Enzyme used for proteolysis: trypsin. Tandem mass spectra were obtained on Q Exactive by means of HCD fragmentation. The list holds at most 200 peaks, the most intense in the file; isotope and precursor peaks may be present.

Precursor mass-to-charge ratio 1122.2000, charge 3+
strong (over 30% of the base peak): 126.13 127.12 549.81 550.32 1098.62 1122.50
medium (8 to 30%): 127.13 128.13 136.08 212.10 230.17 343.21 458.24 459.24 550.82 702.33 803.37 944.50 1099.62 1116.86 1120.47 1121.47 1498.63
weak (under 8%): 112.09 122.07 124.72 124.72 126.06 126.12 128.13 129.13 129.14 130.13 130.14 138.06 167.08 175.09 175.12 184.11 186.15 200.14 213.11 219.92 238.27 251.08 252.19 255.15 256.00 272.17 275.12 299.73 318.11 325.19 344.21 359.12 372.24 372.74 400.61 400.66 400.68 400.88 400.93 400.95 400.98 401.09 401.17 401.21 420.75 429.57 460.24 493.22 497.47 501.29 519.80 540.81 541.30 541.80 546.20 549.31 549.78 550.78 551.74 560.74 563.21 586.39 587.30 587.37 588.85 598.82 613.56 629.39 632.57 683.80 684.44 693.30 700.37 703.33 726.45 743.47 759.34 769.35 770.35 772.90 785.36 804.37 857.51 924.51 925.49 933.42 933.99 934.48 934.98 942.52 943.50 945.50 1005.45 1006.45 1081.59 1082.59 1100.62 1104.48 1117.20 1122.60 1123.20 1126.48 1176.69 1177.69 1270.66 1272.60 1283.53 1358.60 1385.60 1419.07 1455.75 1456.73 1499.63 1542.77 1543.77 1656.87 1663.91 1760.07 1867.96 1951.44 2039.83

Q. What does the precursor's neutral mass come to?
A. 3363.578 Da, from (m/z − 1.00728) × 3.

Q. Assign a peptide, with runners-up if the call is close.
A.
1) (tmt)-NDQDTW(ox)DYTNPNLSGQGDPGSNPNK(tmt)R | 90%

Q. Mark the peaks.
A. 112.09 -> imm(R-17) | 126.12 -> tag reporter | 126.13 -> tag reporter | 127.12 -> tag reporter | 127.13 -> tag reporter | 128.13 -> tag reporter | 128.13 -> tag reporter | 129.13 -> tag reporter | 129.14 -> tag reporter | 130.13 -> tag reporter | 130.14 -> tag reporter | 136.08 -> imm(Y) | 175.12 -> y1 | 184.11 -> int. NP-28 | 212.10 -> int. NP | 213.11 -> int. NP iso1 | 230.17 -> intact tag | 318.11 -> int. W(ox)D | 325.19 -> int. PNL | 359.12 -> int. DQD | 372.24 -> y4^2 | 372.74 -> y4^2 iso1 | 420.75 -> y5-17^2 | 459.24 -> b2 | 460.24 -> b2 iso1 | 501.29 -> y7^2 | 540.81 -> y8-18^2 | 541.30 -> y8-17^2 | 541.80 -> y8-17^2 iso1 | 549.81 -> y8^2 | 550.32 -> y8^2 iso1 | 550.82 -> y8^2 iso2 | 587.30 -> b3 | 598.82 -> y9-17^2 | 629.39 -> y3-17 | 702.33 -> b4 | 703.33 -> b4 iso1 | 726.45 -> y4-17 | 743.47 -> y4 | 785.36 -> b5-18 | 803.37 -> b5 | 804.37 -> b5 iso1 | 857.51 -> y5 | 933.99 -> y16^2 | 934.48 -> y16^2 iso1 | 934.98 -> y16^2 iso2 | 1005.45 -> b6 | 1006.45 -> b6 iso1 | 1081.59 -> y8-17 | 1082.59 -> y8-17 iso1 | 1098.62 -> y8 | 1099.62 -> y8 iso1 | 1100.62 -> y8 iso2 | 1120.47 -> b7 | 1121.47 -> b7 iso1 | 1270.66 -> y10 | 1272.60 -> y21-18^2 | 1283.53 -> b8 | 1455.75 -> y12 | 1498.63 -> b10 | 1499.63 -> b10 iso1

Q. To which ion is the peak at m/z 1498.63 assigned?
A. It is b10 at m/z 1498.63: the first 10 residues (NDQDTWDYTN), charge 1+.

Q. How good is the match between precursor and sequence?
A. Calculated m/z: 1122.1992; error: +0.7 ppm.

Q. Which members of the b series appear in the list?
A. b2, b3, b4, b5, b6, b7, b8 and b10.